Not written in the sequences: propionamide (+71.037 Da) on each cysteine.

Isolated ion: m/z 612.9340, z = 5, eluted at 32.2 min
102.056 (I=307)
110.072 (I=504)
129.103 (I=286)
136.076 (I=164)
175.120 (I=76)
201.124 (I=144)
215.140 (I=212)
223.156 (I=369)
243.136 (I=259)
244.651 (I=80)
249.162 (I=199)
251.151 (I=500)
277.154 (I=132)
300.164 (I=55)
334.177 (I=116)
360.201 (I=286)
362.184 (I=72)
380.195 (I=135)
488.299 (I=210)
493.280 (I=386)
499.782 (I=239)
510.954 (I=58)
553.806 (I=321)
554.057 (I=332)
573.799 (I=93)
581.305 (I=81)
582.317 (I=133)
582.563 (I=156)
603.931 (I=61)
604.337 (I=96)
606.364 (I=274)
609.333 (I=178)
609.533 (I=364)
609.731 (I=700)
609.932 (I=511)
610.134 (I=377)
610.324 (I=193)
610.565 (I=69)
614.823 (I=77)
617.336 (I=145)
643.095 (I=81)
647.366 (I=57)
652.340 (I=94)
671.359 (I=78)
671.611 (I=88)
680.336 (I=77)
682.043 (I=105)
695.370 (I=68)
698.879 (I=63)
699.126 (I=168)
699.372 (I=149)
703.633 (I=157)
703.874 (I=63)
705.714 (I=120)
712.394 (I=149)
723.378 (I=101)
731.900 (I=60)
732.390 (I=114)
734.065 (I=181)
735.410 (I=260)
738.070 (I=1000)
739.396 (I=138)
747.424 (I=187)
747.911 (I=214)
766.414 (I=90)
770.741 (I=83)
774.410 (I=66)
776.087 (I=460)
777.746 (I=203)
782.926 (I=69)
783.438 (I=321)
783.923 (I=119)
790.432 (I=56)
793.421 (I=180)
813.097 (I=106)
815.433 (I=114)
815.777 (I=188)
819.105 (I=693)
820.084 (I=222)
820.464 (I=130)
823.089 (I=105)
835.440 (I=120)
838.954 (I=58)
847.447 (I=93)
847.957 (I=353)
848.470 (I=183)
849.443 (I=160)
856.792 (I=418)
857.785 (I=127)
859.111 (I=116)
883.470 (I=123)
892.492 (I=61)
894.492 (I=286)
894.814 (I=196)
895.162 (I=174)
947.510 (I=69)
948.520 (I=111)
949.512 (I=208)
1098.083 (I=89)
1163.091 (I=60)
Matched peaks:
y19+++: 738.070
p-NH3^5 13C: 609.731
y21+++: 819.105
p-NH3^5 13C2: 609.932
H immonium: 110.072
b2+: 251.151
y20+++: 776.087
y22+++: 856.792
b4+: 493.280
p-NH3^5 13C3: 610.134
a2+: 223.156
p-NH3^5: 609.533
E immonium: 102.056
y3+: 360.201
y23+++: 894.492
b5+: 606.364
b6+: 735.410
internal LE: 243.136
internal LE-CO: 215.140
y4+: 488.299
b20+++: 777.746
b19+++: 734.065
p-H2O^5: 609.333
b7+: 849.443
y5+: 617.336
internal TV: 201.124
b3+: 380.195
y18+++: 705.714
b21+++: 815.433
y17+++: 682.043
y19-NH3++: 1098.083
y4++: 244.651
y1+: 175.120
b3-H2O+: 362.184
y13+++: 510.954
y5-H2O++: 300.164
Peptide: HLELIENPAVREETVARLEMIEKGQR (very high)
PTMs: none
Molecular formula: C131H222N40O42S
Monoisotopic mass: 3059.6186 Da
Cleavages seen: 15 of 25
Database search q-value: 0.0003
Protein match: Iron-only hydrogenase maturation protein HydG (SAMN02745219_01259, A0A1M6ENG3)
Location: 441-466
Measured neutral mass: 3059.634 Da
Residues whose order the peaks leave open: H1-L2, V10-E13, T14-E19, G24-Q25

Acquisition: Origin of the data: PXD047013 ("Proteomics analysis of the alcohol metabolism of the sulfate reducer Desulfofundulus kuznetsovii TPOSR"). Biological source: Desulfofundulus sp. TPOSR. Sample details: strain: TPOSR (DSM 110707); genome: GCF_011393055.1; material: cells; treatment: lactate (20 mM) as electron donor; time: mid-exponential phase. The protein sample was treated with trypsin for digestion. The peptide ions were fragmented by HCD; the mass spectrometer was Orbitrap Exploris 480.